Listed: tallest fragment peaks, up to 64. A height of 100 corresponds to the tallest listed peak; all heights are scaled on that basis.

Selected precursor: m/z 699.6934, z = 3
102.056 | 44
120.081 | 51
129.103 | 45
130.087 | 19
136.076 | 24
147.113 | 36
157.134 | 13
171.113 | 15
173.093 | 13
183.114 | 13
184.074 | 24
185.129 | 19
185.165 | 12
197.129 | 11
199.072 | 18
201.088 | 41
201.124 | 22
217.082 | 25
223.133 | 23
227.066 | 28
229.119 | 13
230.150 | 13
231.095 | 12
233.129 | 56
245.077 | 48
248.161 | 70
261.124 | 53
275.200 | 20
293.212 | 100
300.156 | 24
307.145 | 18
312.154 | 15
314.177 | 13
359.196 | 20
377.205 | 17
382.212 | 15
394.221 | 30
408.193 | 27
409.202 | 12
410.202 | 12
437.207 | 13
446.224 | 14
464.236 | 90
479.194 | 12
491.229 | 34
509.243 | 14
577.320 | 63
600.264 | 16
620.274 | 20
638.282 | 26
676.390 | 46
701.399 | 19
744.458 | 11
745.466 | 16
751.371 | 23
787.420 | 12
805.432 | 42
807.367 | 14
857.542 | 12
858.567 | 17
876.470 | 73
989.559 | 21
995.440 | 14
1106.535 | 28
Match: EDLPYFTELLAEVISETK
Certainty: high, 99%
Close rivals: -
Mods: none; Molecular formula: C96H149N19O33; Monoisotopic mass: 2096.0565 Da; Mass error: +0.9 ppm; Explained intensity: 69%; Cleavages seen: 11 of 17; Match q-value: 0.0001; Observed mass: 2096.058 Da; Stretches of unproven order: E1-D2, L3-E8
Peaks accounted for: 102.056 a1, 120.081 F immonium, 129.103 y1-H2O, 130.087 y1-NH3, 136.076 Y immonium, 147.113 y1, 157.134 int(LA-CO), 173.093 int(AE-CO), 183.114 int(IS-H2O), 185.129 int(LA), 201.088 int(AE), 201.124 int(IS), 217.082 a2, 227.066 b2-H2O, 229.119 int(DL), 230.150 y2-H2O, 233.129 int(PY-CO), 245.077 b2, 248.161 y2, 261.124 int(PY), 300.156 int(AEV), 359.196 y3-H2O, 377.205 y3, 408.193 int(PYF), 437.207 b4-H2O, 446.224 y4-H2O, 464.236 y4, 509.243 int(PYFT), 577.320 y5, 600.264 b5-H2O, 638.282 int(PYFTE), 676.390 y6, 751.371 int(PYFTEL), 787.420 y7-H2O, 805.432 y7, 876.470 y8, 989.559 y9, 995.440 b8

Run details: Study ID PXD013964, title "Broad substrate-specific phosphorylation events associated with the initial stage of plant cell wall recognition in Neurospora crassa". The sample originates from Neurospora crassa. Experimental condition: strain: FGSC 2489; genotype: wild type; medium: Vogel's salts, pre-grown on 2% sucrose; treatment: cellobiose; dose: 0.5%; time: 2 minute. Protease: trypsin. Run on Q Exactive.